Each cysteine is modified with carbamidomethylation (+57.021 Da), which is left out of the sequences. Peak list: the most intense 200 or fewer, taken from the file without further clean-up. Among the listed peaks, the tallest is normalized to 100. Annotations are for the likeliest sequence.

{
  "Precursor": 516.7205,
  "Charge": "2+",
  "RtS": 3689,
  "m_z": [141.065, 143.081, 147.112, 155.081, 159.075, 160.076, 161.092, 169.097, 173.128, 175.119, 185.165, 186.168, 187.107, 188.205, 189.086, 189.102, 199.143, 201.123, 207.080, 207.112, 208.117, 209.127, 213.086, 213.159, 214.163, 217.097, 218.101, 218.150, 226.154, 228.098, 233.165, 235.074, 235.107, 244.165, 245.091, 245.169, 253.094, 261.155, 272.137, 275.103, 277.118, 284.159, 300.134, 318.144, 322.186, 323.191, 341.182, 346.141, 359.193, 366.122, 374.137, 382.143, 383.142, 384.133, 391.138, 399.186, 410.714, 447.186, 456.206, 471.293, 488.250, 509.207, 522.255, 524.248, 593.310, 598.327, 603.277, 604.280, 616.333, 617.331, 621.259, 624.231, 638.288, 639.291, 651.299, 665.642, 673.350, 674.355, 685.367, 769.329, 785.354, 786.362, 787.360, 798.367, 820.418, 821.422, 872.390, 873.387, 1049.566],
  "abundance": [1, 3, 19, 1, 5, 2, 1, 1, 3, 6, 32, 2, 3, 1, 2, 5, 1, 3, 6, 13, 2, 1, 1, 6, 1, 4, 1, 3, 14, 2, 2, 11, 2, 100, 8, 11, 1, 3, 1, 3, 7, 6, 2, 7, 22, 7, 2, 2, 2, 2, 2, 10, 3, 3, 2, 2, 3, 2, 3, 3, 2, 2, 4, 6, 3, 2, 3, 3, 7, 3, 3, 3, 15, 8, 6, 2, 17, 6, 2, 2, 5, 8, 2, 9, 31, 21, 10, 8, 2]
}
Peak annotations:
147.112	y1 +K
244.165	y2 +P
359.193	y3 +D
522.255	y4 +Y
651.299	y5 +E
798.367	y6 +F
235.074	b2 +M[+15.9949]S
382.143	b3 +F
226.154	y2-H2O
341.182	y3-H2O
318.144	b3-CH4SO
447.186	b4-CH4SO
207.080	a2
245.169	y2+i
Proposed peptide: M[+15.9949]SFEYDPK, probability 0.99
Mods: oxidation on M1 | Calculated mass: 1031.4270 Da | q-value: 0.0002 | Neutral mass: 1031.426 Da | Stretches of unproven order: M1-S2

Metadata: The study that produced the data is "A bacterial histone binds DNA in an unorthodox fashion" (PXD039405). Sample conditions: organism: Bdellovibrio bacteriovorus; material: cells; extract: whole cell extract; method: Q Exactive, HCD, 120 min gradient. enzyme=trypsin. Fragmentation mode: HCD.